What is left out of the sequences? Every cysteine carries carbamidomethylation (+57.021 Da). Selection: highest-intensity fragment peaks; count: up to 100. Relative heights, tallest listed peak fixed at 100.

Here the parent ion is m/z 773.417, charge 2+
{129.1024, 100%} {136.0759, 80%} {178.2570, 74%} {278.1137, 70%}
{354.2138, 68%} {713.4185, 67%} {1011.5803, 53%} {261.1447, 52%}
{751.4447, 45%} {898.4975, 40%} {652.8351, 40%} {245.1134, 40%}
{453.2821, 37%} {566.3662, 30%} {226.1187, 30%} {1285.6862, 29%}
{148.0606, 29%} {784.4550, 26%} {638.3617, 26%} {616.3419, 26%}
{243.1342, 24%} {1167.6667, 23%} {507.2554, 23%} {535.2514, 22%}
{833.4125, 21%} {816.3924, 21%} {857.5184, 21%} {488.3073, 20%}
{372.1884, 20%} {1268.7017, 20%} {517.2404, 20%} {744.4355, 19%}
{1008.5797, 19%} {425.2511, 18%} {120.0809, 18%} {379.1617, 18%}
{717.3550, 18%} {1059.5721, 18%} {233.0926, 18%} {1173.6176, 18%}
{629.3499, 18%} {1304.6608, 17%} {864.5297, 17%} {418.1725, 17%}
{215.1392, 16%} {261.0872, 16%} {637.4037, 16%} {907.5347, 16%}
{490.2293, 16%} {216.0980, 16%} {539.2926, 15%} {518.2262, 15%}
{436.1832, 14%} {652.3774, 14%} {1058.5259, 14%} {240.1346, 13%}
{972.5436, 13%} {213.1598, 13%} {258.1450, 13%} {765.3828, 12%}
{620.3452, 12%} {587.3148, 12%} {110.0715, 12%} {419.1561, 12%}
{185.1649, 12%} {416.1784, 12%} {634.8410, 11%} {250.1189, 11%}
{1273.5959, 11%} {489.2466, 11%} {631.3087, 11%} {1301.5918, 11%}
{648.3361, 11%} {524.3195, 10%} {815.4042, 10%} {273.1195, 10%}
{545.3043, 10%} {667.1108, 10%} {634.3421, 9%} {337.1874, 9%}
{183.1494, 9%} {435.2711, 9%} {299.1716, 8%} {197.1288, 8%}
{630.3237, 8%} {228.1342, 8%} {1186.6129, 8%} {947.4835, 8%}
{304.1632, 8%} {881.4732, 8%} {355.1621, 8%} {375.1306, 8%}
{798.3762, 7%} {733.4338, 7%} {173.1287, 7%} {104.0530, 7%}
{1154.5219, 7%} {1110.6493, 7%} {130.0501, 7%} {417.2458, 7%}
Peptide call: YNTGVINAPQKVIE (confidence 0.99)
Mods: none; Intensity explained: 55%; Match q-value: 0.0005; Source protein: Solute carrier family 2, facilitated glucose transporter member 1 (SLC2A1, P11166); Taxon: Homo sapiens; Cleavage: one end was not made by the enzyme; Stretches of unproven order: Y1-N2, P9-Q10
Fragment assignments: 148.06 [y1+]; 261.14 [y2+]; 488.31 [y4+]; 713.42 [y6+]; 784.46 [y7+]; 898.50 [y8+]; 1011.58 [y9+]; 1110.65 [y10+]; 1167.67 [y11+]; 278.11 [b2+]; 379.16 [b3+]; 436.18 [b4+]; 535.25 [b5+]; 648.34 [b6+]; 833.41 [b8+]; 1058.53 [b10+]; 1186.61 [b11+]; 1285.69 [b12+]; 130.05 [y1-H2O+]; 243.13 [y2-H2O+]; 881.47 [y8-NH3+]; 261.09 [b2-NH3+]; 418.17 [b4-H2O+]; 419.16 [b4-NH3+]; 517.24 [b5-H2O+]; 518.23 [b5-NH3+]; 630.32 [b6-H2O+]; 631.31 [b6-NH3+]; 815.40 [b8-H2O+]; 816.39 [b8-NH3+]; 634.34 [b12-H2O++]; 634.84 [b12-NH3++]; 250.12 [a2+]; 507.26 [a5+]; 185.16 [internal VI-CO]; 213.16 [internal VI]; 216.10 [internal NT]; 226.12 [internal PQ]; 228.13 [internal IN]; 240.13 [internal TGV-H2O]; 258.15 [internal TGV]; 273.12 [internal NTG]; 299.17 [internal INA]; 354.21 [internal PQK]; 372.19 [internal NTGV]; 425.25 [internal APQK]; 453.28 [internal PQKV]; 566.37 [internal PQKVI]; 136.08 [Y immonium]

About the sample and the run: The sample derives from Homo sapiens. Conditions of this sample: material: cell lysate affinity pull-down; extract: anti-HA pull-down. The sample was digested using Glu-C. Tandem mass spectra were obtained on Orbitrap Fusion Lumos by means of HCD fragmentation.